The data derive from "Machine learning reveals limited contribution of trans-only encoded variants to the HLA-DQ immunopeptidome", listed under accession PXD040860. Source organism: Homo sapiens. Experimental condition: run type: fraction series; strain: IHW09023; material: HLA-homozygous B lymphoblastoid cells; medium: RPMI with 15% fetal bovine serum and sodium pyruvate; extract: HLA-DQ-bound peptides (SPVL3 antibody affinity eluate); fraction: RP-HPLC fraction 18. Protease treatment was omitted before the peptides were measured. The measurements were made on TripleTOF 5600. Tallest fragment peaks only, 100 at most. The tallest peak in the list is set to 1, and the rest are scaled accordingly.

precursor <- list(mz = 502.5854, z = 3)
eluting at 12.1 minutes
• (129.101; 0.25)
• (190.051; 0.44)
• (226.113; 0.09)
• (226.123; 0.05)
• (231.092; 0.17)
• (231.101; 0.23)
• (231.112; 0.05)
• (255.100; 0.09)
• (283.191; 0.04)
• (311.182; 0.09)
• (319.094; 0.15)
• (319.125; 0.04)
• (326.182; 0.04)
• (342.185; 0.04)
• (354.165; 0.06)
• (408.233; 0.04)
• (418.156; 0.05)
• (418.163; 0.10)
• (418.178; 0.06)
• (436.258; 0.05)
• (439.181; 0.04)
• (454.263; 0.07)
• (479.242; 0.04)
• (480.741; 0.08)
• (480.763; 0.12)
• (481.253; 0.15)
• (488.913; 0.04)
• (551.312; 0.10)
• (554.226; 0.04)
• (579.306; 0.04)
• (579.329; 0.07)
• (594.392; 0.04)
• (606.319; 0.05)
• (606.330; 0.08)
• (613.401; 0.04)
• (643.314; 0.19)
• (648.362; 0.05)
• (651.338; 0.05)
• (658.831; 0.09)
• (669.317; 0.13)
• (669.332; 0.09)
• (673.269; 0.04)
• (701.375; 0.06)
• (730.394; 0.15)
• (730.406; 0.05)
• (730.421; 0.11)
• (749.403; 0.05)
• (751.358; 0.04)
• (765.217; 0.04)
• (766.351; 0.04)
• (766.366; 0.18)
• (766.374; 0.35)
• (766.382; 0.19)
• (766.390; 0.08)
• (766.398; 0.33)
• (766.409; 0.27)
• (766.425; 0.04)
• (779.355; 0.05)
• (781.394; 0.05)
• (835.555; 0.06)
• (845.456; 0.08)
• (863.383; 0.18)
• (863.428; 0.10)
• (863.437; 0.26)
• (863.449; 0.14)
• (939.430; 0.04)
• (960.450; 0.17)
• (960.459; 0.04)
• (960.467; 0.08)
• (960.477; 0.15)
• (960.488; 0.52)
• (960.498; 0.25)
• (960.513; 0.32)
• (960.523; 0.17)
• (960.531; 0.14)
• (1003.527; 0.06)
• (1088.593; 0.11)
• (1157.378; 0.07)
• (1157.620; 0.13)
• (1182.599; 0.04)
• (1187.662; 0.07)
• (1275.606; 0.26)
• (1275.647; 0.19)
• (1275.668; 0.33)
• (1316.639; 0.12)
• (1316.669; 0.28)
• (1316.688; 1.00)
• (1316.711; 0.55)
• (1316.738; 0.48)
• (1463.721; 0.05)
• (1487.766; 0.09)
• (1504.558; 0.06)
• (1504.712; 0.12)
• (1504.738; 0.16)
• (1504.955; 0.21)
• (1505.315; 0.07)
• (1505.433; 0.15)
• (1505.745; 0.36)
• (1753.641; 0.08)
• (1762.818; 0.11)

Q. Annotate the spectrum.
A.
231.101 y2 +PD
669.332 y6
766.382 y7 +P
863.437 y8 +P
960.488 y9 +P
480.741 y9(2+)
1088.593 y10 +K
1187.662 y11 +V
1316.688 y12 +E
190.051 b1 +(+42.01)-M(+15.99)
319.094 b2 +E
418.163 b3 +V
643.314 b5 +KP
1275.647 b11
439.181 y4-NH3
255.100 b2-CH4SO
354.165 b3-CH4SO
579.306 b5-CH4SO
481.253 parent-CH4SO(3+)
1505.745 parent
311.182 int PGR
408.233 int PPGR
454.263 int EVKP

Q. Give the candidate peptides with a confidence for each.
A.
* (+42.01)-M(+15.99)EVKPPPGRPQPD | 99%

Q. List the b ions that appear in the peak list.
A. b1, b2, b3, b5 and b11.

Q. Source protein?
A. Heterogeneous nuclear ribonucleoprotein A3 (HNRNPA3, P51991), residues 1 to 13.

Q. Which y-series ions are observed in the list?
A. y2, y6, y7, y8, y9, y10, y11 and y12.

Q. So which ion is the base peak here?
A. Ion: y12. m/z: 1316.688. Corresponds to the last 12 residues (EVKPPPGRPQPD), charge 1+.